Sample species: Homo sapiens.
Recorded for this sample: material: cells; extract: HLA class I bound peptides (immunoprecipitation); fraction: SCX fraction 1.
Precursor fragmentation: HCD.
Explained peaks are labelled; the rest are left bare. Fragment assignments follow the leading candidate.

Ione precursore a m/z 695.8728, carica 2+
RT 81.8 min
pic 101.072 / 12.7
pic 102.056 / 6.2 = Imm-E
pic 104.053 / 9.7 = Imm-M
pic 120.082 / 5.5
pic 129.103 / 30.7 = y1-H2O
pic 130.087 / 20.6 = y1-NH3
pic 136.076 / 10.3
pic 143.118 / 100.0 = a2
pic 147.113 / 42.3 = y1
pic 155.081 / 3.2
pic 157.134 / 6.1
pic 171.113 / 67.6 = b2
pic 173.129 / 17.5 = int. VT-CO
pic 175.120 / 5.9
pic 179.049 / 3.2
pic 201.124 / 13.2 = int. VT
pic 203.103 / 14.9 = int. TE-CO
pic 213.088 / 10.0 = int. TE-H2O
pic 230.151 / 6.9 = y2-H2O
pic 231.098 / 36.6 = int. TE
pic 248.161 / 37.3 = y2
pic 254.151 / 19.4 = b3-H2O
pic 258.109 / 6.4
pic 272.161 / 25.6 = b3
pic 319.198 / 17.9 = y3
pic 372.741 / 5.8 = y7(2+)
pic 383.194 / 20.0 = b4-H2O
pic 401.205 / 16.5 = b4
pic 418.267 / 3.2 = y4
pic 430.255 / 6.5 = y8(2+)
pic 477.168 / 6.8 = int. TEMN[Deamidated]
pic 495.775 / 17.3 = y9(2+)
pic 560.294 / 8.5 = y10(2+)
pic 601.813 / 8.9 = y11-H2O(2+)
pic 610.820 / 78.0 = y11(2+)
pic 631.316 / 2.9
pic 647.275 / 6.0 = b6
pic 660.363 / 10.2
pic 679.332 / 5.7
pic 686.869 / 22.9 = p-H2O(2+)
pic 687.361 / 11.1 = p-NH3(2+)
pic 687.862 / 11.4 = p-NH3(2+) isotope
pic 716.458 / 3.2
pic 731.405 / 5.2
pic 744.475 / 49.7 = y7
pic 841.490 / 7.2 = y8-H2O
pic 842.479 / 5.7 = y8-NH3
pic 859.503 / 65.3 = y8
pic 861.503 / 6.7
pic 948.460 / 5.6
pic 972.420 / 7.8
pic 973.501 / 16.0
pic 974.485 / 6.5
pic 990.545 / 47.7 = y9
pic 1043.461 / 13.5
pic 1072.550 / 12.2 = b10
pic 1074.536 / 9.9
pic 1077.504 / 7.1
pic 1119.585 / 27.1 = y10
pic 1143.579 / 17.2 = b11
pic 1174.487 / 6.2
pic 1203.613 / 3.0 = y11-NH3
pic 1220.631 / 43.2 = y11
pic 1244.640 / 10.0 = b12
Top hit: AVTEMN[Deamidated]GRIVATK
Conf.: 99%
Modified residues: deamidation on N6
Chemical formula: C58H103N17O20S
Calculated mass: 1389.7286 Da
Bond coverage: 9 of 12
Stretches of unproven order: A1-V2, G7-I9